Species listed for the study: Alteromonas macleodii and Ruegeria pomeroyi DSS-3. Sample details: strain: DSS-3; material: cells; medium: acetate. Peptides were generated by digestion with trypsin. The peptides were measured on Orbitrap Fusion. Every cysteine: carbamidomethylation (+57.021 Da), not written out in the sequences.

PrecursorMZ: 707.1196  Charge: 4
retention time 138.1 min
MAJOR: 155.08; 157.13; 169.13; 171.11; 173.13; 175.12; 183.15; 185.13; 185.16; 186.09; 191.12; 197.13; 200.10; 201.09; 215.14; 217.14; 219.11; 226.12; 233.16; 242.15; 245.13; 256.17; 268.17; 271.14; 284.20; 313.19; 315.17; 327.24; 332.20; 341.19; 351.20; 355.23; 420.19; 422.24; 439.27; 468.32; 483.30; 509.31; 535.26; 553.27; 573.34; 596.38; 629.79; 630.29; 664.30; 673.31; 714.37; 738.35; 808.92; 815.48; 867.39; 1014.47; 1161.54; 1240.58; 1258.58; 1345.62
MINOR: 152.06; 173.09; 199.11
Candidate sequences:
1) VAIALQPVATALFANSPFFEGQPN[Deamidated]GHK | confident
Formula: C131H197N33O37
Calculated mass: 2824.4548 Da
Mass error: -2.0 ppm
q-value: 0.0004
Species: Ruegeria pomeroyi
Order not fixed by the main ion series: V1-A2, P7-N15, G21-Q22, P23-N24, G25-K27
Peaks accounted for:
155.08 → internal AT-H2O
157.13 → internal AI-CO
169.13 → internal PV-CO
171.11 → b2+
173.09 → internal AT
185.13 → internal AI
186.09 → internal AN
191.12 → internal FA-CO
197.13 → internal PV
217.14 → internal PF-CO
219.11 → internal FA
226.12 → internal QP
242.15 → internal LQ
245.13 → internal PF
256.17 → internal AIA
268.17 → internal PVA
284.20 → b3+
313.19 → internal ALQ
327.24 → a4+
332.20 → internal ALF
341.19 → y3+
355.23 → b4+
420.19 → internal FANS
468.32 → b5+
553.27 → y5+
596.38 → b6+
629.79 → y11++
664.30 → y6-NH3+
673.31 → y12++
738.35 → y7+
867.39 → y8+
1014.47 → y9+
1161.54 → y10+
1240.58 → y11-H2O+
1258.58 → y11+
1345.62 → y12+